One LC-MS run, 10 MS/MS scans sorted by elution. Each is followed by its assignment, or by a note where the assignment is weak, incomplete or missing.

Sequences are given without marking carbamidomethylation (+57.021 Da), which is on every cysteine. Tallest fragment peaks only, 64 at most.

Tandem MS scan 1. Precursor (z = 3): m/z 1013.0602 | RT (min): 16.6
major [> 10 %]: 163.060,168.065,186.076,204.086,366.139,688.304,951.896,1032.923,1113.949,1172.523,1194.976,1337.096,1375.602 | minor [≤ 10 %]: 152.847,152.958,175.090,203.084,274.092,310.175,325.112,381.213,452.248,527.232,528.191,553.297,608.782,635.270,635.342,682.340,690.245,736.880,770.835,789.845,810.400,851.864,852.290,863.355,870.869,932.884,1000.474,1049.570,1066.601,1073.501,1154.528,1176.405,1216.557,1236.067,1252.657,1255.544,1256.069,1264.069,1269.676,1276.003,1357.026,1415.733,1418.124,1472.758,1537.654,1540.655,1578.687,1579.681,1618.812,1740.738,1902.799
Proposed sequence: AMSSN(HexNAc2Hex9)ETAAYK
Match confidence: 90%
What each peak is:
168.07	ox HexNAc-2H2O
175.09	a_2
186.08	ox HexNAc-H2O
203.08	b_2
204.09	ox HexNAc
310.18	y_2
366.14	ox HexHexNAc
381.21	y_3
452.25	y_4
528.19	ox Hex2HexNAc
553.30	y_5
682.34	y_6
688.30	Y1^2+
789.85	Y2^2+
863.36	b_9
870.87	Y3^2+
951.90	Y4^2+
1032.92	Y5^2+
1172.52	Y0
1375.60	Y1
1578.69	Y2
1579.68	Y2 isotope
1740.74	Y3
1902.80	Y4

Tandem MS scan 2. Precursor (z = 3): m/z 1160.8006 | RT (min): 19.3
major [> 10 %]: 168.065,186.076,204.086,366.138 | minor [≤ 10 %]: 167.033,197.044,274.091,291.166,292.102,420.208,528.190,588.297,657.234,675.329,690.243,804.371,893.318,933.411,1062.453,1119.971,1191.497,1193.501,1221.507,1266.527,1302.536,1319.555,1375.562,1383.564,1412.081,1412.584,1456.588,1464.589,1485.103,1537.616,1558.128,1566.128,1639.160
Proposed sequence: ENGTDTVQEEEESPAEGSK carrying about 1445 Da of N-glycan of unsettled composition
Match confidence: 90%
What each peak is:
168.07	ox HexNAc-2H2O
186.08	ox HexNAc-H2O
204.09	ox HexNAc
291.17	y_3
366.14	ox HexHexNAc
420.21	y_4
528.19	ox Hex2HexNAc
588.30	y_6
675.33	y_7
804.37	y_8
933.41	y_9
1062.45	y_10
1119.97	Y1^2+
1191.50	y_11
1221.51	Y2^2+
1302.54	y_12-NH3
1319.56	y_12
1383.56	Y4^2+
1464.59	Y5^2+

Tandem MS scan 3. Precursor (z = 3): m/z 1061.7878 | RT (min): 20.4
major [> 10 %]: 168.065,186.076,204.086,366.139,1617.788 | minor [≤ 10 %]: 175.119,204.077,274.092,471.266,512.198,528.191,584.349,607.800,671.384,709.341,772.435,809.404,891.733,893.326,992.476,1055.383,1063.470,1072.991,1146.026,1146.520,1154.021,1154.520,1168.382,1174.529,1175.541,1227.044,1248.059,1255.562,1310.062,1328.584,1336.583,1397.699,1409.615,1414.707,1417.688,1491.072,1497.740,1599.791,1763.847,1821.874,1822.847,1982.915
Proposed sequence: VTPACN(HexNAc4Hex5Fuc1)TSLPAQR
Match confidence: 90%
What each peak is:
168.07	ox HexNAc-2H2O
175.12	y_1
186.08	ox HexNAc-H2O
204.09	ox HexNAc
366.14	ox HexHexNAc
471.27	y_4
512.20	ox HexHexNAcFuc
528.19	ox Hex2HexNAc
584.35	y_5
607.80	y_11^2+
671.38	y_6
772.44	y_7
809.40	Y1^2+
1072.99	Y4^2+
1154.02	Y5^2+
1154.52	Y5^2+ isotope
1414.71	Y0
1617.79	Y1
1763.85	Y1+Fuc
1982.92	Y3

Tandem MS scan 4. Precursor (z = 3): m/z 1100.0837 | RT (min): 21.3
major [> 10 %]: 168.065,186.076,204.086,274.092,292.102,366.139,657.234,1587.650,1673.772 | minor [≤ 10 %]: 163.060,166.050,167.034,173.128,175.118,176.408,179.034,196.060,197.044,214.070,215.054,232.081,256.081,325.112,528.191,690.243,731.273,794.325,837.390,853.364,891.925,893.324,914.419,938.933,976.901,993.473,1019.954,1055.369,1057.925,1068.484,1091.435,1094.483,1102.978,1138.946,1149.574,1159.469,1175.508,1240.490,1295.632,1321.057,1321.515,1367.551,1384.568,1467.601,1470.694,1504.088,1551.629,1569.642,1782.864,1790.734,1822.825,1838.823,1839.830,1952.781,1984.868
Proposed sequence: N(HexNAc4Hex5NeuAc1)GTCVCQENFR
Match confidence: 90%
What each peak is:
168.07	ox HexNAc-2H2O
175.12	y_1
186.08	ox HexNAc-H2O
204.09	ox HexNAc
274.09	ox NeuAc-H2O
292.10	ox NeuAc
366.14	ox HexHexNAc
528.19	ox Hex2HexNAc
657.23	ox HexHexNAcNeuAc
794.33	Y1^2+
853.36	y_6
976.90	Y3^2+
1057.93	Y4^2+
1138.95	Y5^2+
1384.57	Y0
1587.65	Y1
1790.73	Y2
1952.78	Y3

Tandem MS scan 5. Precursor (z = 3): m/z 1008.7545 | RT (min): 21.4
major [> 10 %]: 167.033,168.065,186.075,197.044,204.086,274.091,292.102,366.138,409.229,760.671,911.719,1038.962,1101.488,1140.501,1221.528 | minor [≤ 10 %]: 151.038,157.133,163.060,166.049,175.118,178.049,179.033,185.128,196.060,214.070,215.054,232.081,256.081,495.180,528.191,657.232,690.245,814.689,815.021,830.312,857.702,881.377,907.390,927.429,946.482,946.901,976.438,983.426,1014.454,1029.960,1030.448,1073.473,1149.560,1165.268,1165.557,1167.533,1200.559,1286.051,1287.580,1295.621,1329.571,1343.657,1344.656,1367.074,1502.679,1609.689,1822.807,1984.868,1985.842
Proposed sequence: LAMGSDSQSVSSSSTQDPHR with O-linked sugar of composition HexNAc1Hex1NeuAc2 (+947.323 Da) (unlocalised)
Match confidence: 90%
What each peak is:
157.13	a_2
168.07	ox HexNAc-2H2O
175.12	y_1
185.13	b_2
186.08	ox HexNAc-H2O
204.09	ox HexNAc
274.09	ox NeuAc-H2O
292.10	ox NeuAc
366.14	ox HexHexNAc
409.23	y_3
657.23	ox HexHexNAcNeuAc
760.67	Y1^3+
881.38	y_17^2+
927.43	y_8
946.90	y_18^2+
976.44	b_10
1014.45	y_9
1038.96	Y0^2+
1101.49	y_10
1140.50	Y1^2+
1200.56	y_11
1287.58	y_12
1502.68	y_14

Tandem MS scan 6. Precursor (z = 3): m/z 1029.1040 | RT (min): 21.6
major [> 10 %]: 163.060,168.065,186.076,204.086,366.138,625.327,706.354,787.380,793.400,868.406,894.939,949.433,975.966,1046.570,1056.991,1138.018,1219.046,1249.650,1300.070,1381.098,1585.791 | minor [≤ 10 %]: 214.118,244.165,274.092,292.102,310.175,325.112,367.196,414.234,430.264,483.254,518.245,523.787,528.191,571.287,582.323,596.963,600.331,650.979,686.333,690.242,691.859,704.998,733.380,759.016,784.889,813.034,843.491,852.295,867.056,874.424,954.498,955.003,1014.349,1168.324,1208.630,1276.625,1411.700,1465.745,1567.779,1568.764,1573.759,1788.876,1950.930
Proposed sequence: RNVTAAAQGFGYK carrying about 1703 Da of N-glycan of unsettled composition
Match confidence: 90%
What each peak is:
168.07	ox HexNAc-2H2O
186.08	ox HexNAc-H2O
204.09	ox HexNAc
214.12	internal-NV
310.18	y_2
366.14	ox HexHexNAc
367.20	y_3
528.19	ox Hex2HexNAc
571.29	y_5
596.96	Y2^3+
650.98	Y3^3+
691.86	Y0^2+
705.00	Y4^3+
759.02	Y5^3+
793.40	Y1^2+
894.94	Y2^2+
975.97	Y3^2+
1056.99	Y4^2+
1138.02	Y5^2+
1585.79	Y1
1788.88	Y2
1950.93	Y3

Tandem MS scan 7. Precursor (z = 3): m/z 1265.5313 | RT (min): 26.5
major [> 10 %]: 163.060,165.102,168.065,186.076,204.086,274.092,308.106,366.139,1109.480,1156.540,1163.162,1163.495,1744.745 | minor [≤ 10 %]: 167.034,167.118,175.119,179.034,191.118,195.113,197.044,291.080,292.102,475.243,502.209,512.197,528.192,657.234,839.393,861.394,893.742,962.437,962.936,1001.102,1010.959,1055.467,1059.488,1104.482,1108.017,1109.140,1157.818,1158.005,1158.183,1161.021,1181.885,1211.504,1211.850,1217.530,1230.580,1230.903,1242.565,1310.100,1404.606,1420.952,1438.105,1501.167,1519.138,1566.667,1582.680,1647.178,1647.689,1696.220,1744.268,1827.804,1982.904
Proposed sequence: unidentified

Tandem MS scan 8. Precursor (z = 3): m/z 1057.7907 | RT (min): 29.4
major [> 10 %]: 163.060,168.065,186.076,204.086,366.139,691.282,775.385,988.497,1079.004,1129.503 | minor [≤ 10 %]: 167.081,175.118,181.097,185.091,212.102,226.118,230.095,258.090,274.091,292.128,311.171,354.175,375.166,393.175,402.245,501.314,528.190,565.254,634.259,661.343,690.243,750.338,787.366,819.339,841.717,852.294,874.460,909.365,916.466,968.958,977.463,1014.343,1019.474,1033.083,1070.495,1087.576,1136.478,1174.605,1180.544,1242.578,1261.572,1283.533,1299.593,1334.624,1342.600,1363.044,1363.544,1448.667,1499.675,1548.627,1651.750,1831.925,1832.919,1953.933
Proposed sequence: YQTLNCSVNVNCVNIR with an N-glycan of about 1216 Da, composition not settled, taking the precursor as the M+1 isotope peak
Match confidence: 90%
What each peak is:
168.07	ox HexNAc-2H2O
175.12	y_1
186.08	ox HexNAc-H2O
204.09	ox HexNAc
292.13	b_2
366.14	ox HexHexNAc
375.17	b_3-H2O
393.18	b_3
402.25	y_3
501.31	y_4
528.19	ox Hex2HexNAc
661.34	y_5
775.39	y_6
787.37	Y2^3+
874.46	y_7
977.46	Y0^2+
988.50	y_8
1079.00	Y1^2+
1174.61	y_10
1180.54	Y2^2+
1261.57	Y3^2+
1334.62	y_11
1342.60	Y4^2+
1448.67	y_12
1953.93	Y0

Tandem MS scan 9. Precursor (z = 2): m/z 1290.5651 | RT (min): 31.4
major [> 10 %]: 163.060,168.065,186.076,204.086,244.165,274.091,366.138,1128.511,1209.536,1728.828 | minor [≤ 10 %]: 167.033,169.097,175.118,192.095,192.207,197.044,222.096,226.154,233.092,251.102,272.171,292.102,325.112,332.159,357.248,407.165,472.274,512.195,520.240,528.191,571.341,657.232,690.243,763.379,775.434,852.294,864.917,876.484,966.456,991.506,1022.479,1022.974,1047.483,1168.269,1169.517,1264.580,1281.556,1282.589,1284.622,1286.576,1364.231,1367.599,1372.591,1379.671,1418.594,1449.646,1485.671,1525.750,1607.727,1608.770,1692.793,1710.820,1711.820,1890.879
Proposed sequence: YSVANDTGFVDIPK, glycosylated (about 1054 Da of glycan, composition uncertain)
Match confidence: 90%
What each peak is:
168.07	ox HexNAc-2H2O
186.08	ox HexNAc-H2O
204.09	ox HexNAc
226.15	y_2-H2O
233.09	b_2-H2O
244.17	y_2
251.10	b_2
332.16	b_3-H2O
357.25	y_3
366.14	ox HexHexNAc
472.27	y_4
528.19	ox Hex2HexNAc
571.34	y_5
763.38	Y0^2+
775.43	y_7
864.92	Y1^2+
876.48	y_8
966.46	Y2^2+
991.51	y_9
1047.48	Y3^2+
1128.51	Y4^2+
1169.52	b_11
1209.54	Y5^2+
1264.58	b_12-H2O
1282.59	b_12
1525.75	Y0
1728.83	Y1

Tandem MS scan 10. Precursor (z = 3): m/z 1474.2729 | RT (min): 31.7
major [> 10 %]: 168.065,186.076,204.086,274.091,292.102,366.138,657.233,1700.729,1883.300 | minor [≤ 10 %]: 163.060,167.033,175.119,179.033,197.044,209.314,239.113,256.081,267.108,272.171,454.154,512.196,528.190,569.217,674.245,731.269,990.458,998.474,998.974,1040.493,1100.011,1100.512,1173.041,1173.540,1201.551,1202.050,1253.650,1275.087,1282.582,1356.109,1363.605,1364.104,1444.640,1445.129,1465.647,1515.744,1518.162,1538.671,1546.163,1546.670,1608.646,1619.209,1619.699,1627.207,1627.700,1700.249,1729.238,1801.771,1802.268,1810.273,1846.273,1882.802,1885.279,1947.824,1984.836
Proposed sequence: no reliable match

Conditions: Tissue samples come in paired C and N pieces from nine donors (G2–G10), possibly cancer and adjacent normal tissue. Plasma and RB samples were processed in triplicate with additional pretreatment variants (SMSC, RPR). Proteolysis: trypsin. Fragmentation by HCD.